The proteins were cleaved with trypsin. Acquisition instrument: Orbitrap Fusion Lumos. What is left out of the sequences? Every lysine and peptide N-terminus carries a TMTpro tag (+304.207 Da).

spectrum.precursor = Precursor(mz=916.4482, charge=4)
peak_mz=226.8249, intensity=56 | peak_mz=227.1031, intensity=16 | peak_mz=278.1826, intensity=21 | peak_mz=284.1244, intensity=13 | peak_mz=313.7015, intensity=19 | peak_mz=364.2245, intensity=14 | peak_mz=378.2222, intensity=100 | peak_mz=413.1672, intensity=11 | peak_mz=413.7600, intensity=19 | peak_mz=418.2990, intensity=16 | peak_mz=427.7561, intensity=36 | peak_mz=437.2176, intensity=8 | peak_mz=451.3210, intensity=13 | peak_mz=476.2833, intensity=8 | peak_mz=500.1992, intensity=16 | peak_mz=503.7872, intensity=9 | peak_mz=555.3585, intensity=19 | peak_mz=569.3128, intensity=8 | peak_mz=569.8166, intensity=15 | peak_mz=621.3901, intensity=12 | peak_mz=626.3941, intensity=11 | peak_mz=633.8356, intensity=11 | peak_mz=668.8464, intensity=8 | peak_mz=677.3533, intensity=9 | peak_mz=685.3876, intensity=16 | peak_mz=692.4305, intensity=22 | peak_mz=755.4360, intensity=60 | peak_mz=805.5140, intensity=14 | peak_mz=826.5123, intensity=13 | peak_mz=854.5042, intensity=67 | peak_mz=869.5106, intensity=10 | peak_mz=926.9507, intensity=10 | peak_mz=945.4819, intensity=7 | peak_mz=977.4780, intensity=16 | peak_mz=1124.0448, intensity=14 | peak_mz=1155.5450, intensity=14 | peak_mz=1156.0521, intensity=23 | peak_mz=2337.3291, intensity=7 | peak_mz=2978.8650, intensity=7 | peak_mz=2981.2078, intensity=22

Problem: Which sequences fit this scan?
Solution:
1. IHAEVPADESPEMTEGYEGFYHLASM[+15.9949]K (0.99)

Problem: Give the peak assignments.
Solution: 451.3210 = y1 | 685.3876 = y3 | 869.5106 = y5 | 503.7872 = y6^2+ | 1155.5450 = y17^2+ | 418.2990 = b1 | 555.3585 = b2 | 278.1826 = b2^2+ | 626.3941 = b3 | 313.7015 = b3^2+ | 755.4360 = b4 | 378.2222 = b4^2+ | 854.5042 = b5 | 427.7561 = b5^2+ | 476.2833 = b6^2+ | 569.3128 = b8^2+ | 633.8356 = b9^2+ | 677.3533 = b10^2+ | 621.3901 = y3-CH4SO | 692.4305 = y4-CH4SO | 805.5140 = y5-CH4SO | 826.5123 = a5 | 227.1031 = internal PE | 284.1244 = internal PAD | 413.1672 = internal PADE | 437.2176 = internal HAEV | 500.1992 = internal PADES | 1156.0521 = y17^2+ 13C